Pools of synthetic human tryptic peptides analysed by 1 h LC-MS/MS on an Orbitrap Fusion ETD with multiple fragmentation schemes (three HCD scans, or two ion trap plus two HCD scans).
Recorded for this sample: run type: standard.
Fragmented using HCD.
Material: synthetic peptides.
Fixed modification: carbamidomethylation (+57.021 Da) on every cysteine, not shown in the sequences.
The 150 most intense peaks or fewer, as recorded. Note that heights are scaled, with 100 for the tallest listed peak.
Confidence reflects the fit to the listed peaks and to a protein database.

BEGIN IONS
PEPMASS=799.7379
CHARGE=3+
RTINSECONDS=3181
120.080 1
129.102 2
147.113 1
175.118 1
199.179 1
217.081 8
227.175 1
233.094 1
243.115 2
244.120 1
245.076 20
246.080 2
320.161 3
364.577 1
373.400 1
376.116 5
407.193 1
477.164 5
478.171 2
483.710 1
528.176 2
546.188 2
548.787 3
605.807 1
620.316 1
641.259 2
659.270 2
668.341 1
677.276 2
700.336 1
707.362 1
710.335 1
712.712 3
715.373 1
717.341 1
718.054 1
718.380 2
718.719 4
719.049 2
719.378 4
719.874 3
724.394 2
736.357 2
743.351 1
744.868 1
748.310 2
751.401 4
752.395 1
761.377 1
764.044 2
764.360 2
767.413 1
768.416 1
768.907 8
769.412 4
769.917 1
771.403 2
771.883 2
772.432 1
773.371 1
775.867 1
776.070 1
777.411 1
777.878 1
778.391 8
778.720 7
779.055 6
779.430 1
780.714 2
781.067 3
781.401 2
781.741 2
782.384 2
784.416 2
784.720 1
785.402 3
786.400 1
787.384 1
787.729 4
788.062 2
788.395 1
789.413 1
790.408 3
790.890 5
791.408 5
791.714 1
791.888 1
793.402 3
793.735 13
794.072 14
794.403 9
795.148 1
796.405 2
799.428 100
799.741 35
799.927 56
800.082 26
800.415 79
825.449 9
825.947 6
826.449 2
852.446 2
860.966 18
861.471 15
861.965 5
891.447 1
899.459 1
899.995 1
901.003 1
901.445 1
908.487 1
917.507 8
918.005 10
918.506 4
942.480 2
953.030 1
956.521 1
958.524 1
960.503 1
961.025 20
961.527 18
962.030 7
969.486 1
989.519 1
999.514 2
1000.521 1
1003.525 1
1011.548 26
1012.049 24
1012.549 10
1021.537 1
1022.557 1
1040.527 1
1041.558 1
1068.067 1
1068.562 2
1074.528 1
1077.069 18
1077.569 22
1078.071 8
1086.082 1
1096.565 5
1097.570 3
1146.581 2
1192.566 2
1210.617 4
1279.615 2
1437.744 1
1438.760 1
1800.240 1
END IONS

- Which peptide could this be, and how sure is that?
  1. DEMTSLALVNINPFTPESYKK [99%]

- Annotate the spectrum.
  147.113 [y1] | 751.401 [y6] | 852.446 [y7] | 999.514 [y8] | 1096.565 [y9] | 548.787 [y9++] | 1210.617 [y10] | 605.807 [y10++] | 1437.744 [y12] | 719.378 [y12++] | 768.907 [y13++] | 825.449 [y14++] | 860.966 [y15++] | 917.507 [y16++] | 961.025 [y17++] | 1011.548 [y18++] | 1077.069 [y19++] | 718.380 [y19+++] | 245.076 [b2] | 376.116 [b3] | 477.164 [b4] | 677.276 [b6] | 129.102 [y1-H2O] | 1068.067 [y19-H2O++] | 1068.562 [y19-NH3++] | 546.188 [b5-H2O] | 659.270 [b6-H2O] | 217.081 [a2] | 793.735 [p-H2O+++] | 799.741 [p+++] | 233.094 [int. MT] | 120.080 [imm. F] | 246.080 [b2 isotope] | 478.171 [b4 isotope] | 718.719 [y19+++ isotope] | 719.049 [y19+++ 2nd isotope] | 719.874 [y12++ isotope] | 769.412 [y13++ isotope] | 769.917 [y13++ 2nd isotope] | 794.072 [p-H2O+++ isotope] | 794.403 [p-H2O+++ 2nd isotope] | 800.082 [p+++ isotope] | 825.947 [y14++ isotope] | 826.449 [y14++ 2nd isotope] | 861.471 [y15++ isotope] | 861.965 [y15++ 2nd isotope] | 918.005 [y16++ isotope] | 918.506 [y16++ 2nd isotope] | 961.527 [y17++ isotope] | 962.030 [y17++ 2nd isotope] | 1000.521 [y8 isotope] | 1012.049 [y18++ isotope] | 1012.549 [y18++ 2nd isotope] | 1077.569 [y19++ isotope] | 1078.071 [y19++ 2nd isotope] | 1097.570 [y9 isotope]